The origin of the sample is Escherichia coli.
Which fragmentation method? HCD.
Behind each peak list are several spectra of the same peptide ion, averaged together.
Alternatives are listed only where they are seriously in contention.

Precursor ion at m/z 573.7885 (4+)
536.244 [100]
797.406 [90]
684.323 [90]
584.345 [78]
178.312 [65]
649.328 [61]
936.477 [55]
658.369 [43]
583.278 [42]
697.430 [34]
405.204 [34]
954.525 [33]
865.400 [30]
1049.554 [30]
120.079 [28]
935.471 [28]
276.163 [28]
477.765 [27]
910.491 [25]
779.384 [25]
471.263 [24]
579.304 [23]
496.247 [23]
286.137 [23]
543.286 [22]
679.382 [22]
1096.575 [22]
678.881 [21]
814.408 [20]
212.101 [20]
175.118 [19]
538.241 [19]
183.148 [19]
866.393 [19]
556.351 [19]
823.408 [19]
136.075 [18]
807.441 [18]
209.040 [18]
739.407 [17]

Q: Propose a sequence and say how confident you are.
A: RVQSILQEMAAAESEIMETR [very high, 99%]

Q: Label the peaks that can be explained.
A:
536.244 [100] [y(4)+]
797.406 [90] [?]
684.323 [90] [?]
584.345 [78] [b(5)+]
178.312 [65] [?]
649.328 [61] [y(5)+]
936.477 [55] [?]
658.369 [43] [?]
583.278 [42] [?]
697.430 [34] [b(6)+]
405.204 [34] [y(3)+]
954.525 [33] [b(8)+]
865.400 [30] [y(7)+]
1049.554 [30] [?]
120.079 [28] [b(2)-NH3++]
935.471 [28] [?]
276.163 [28] [y(2)+]
477.765 [27] [b(8)++]
910.491 [25] [?]
779.384 [25] [?]
471.263 [24] [b(4)+]
579.304 [23] [?]
496.247 [23] [?]
286.137 [23] [?]
543.286 [22] [b(9)++]
679.382 [22] [?]
1096.575 [22] [?]
678.881 [21] [?]
814.408 [20] [?]
212.101 [20] [?]
175.118 [19] [y(1)+]
538.241 [19] [?]
183.148 [19] [?]
866.393 [19] [y(7)+ isotope]
556.351 [19] [a(5)+]
823.408 [19] [?]
136.075 [18] [?]
807.441 [18] [?]
209.040 [18] [?]
739.407 [17] [?]

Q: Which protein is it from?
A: Uncharacterized HTH-type transcriptional regulator YafC (yafC, P30864), residues 69 to 88.

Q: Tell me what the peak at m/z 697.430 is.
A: m/z 697.430 is assigned as b(6)+, that is, the first 6 residues (RVQSIL), charge 1+.

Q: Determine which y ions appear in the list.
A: y1, y2, y3, y4, y5 and y7.